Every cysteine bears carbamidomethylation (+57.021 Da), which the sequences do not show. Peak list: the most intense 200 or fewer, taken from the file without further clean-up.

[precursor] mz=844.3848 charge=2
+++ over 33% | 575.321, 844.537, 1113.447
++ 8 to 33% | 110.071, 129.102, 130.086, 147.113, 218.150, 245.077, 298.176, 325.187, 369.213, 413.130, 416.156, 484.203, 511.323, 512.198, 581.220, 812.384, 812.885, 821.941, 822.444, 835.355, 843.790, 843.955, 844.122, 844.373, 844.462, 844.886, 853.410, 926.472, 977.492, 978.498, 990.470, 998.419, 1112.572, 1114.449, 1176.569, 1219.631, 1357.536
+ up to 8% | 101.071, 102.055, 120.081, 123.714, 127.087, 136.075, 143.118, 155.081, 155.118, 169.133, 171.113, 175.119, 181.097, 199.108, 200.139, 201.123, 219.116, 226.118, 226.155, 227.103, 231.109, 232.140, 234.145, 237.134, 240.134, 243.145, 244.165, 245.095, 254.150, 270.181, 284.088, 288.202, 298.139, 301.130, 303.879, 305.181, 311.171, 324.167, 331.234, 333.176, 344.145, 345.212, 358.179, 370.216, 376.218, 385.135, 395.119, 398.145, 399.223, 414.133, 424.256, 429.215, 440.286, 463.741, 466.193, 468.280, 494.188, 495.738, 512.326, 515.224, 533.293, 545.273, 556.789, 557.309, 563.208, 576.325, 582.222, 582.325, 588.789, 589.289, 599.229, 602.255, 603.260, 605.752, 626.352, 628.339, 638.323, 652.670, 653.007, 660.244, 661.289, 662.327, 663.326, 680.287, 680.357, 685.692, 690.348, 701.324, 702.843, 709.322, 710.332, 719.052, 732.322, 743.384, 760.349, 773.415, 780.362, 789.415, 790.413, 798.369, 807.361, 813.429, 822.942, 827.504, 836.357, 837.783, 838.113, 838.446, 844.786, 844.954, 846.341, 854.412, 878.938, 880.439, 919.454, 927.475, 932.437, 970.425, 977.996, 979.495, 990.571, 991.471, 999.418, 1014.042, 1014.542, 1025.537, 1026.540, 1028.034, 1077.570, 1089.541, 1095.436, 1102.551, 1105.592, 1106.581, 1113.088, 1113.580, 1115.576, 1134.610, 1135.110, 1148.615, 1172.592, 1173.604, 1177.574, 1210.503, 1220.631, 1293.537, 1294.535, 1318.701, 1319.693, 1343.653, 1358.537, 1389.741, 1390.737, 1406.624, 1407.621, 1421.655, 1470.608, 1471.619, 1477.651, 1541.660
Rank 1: [Gln->pyro-Glu]-QGDEVSVHYDPM[Oxidation]IAK [almost certain]
Elemental formula: C73H110N18O26S | Error: -0.5 ppm | From protein: Methylcrotonoyl-CoA carboxylase subunit alpha, mitochondrial (MCCC1, Q96RQ3) | Observed mass: 1686.755 Da | Stretches of unproven order: Q1-D3
Peak identities: 101.07 [imm Q] | 102.06 [imm E] | 110.07 [imm H] | 129.10 [y1-H2O] | 130.09 [y1-NH3] | 136.08 [imm Y] | 147.11 [y1] | 200.14 [y2-H2O] | 201.12 [y2-NH3] | 218.15 [y2] | 237.13 [internal VH] | 245.08 [internal DE] | 245.10 [internal PM[Oxidation]] | 284.09 [b3] | 301.13 [internal HY] | 324.17 [internal SVH] | 331.23 [y3] | 344.15 [internal DEV] | 358.18 [internal PM[Oxidation]I] | 385.14 [a4] | 395.12 [b4-H2O] | 413.13 [b4] | 414.13 [b4 isotope] | 416.16 [internal HYD] | 429.22 [internal PM[Oxidation]IA] | 463.74 [y8-CH4SO++] | 484.20 [a5] | 494.19 [b5-H2O] | 495.74 [y8++] | 511.32 [y5-CH4SO] | 512.20 [b5] | 512.33 [y5-CH4SO isotope] | 515.22 [internal VHYD] | 545.27 [y9++] | 556.79 [y10-CH4SO++] | 575.32 [y5] | 576.33 [y5 isotope] | 581.22 [b6-H2O] | 582.22 [b6-H2O isotope] | 588.79 [y10++] | 589.29 [y10++ isotope] | 599.23 [b6] | 605.75 [b11++] | 626.35 [y6-CH4SO] | 638.32 [y11++] | 680.29 [b7-H2O] | 690.35 [y6] | 702.84 [y12++] | 780.36 [y14-NH3++] | 789.42 [y7-CH4SO] | 790.41 [y7-CH4SO isotope] | 807.36 [a8] | 812.38 [precursor-CH4SO++] | 812.89 [precursor-CH4SO++ isotope] | 835.36 [b8] | 836.36 [b8 isotope] | 853.41 [y7] | 854.41 [y7 isotope] | 926.47 [y8-CH4SO] | 927.48 [y8-CH4SO isotope] | 970.43 [a9] | 990.47 [y8] | 991.47 [y8 isotope] | 998.42 [b9] | 999.42 [b9 isotope] | 1025.54 [y9-CH4SO] | 1026.54 [y9-CH4SO isotope] | 1089.54 [y9] | 1095.44 [b10-H2O] | 1112.57 [y10-CH4SO] | 1113.45 [b10] | 1113.58 [y10-CH4SO isotope] | 1114.45 [b10 isotope] | 1176.57 [y10] | 1177.57 [y10 isotope] | 1210.50 [b11] | 1293.54 [b12-CH4SO] | 1294.54 [b12-CH4SO isotope] | 1357.54 [b12] | 1358.54 [b12 isotope] | 1406.62 [b13-CH4SO] | 1407.62 [b13-CH4SO isotope] | 1470.61 [b13] | 1471.62 [b13 isotope] | 1477.65 [b14-CH4SO] | 1541.66 [b14]

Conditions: organism=Homo sapiens. Conditions of this sample: material: right atrium biopsy; clinical group: mitral valve regurgitation; fraction: 9. The protein sample was treated with trypsin for digestion. Instrument used: Q Exactive. Fragmentation used: HCD.